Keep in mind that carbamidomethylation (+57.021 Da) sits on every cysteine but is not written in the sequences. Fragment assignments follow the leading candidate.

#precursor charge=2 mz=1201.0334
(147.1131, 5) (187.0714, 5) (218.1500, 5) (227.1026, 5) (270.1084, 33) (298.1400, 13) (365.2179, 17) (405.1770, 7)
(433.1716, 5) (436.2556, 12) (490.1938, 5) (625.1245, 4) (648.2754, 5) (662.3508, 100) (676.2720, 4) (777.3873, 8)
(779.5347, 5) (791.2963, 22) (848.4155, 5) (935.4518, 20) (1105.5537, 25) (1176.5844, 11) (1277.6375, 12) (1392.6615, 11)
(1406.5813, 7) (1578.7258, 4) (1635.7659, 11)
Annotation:
147.1131	y1 +K
218.1500	y2 +A
365.2179	y3 +F
436.2556	y4 +A
662.3508	y6 +PE
848.4155	y8 +AD
935.4518	y9 +S
1105.5537	y11 +GL
1176.5844	y12 +A
1277.6375	y13 +T
1392.6615	y14 +D
1635.7659	y16 +GW
187.0714	b2 +GE
227.1026	int(PE)
270.1084	int(PGD)
298.1400	int(PEA)
433.1716	int(PGDY)
490.1938	int(PGDYG)
676.2720	int(PGDYGW)
Proposed peptide: GEFPGDYGWDTAGLSADPEAFAK, high
PTMs: none | Calculated mass: 2400.0546 Da | Cleavages seen: 13 of 22 | Precursor neutral mass: 2400.052 Da

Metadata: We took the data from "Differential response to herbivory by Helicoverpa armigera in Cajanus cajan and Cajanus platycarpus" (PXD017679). Material from Cajanus cajan was analysed. Proteolytic enzyme: trypsin. The measurements were made on Q Exactive HF.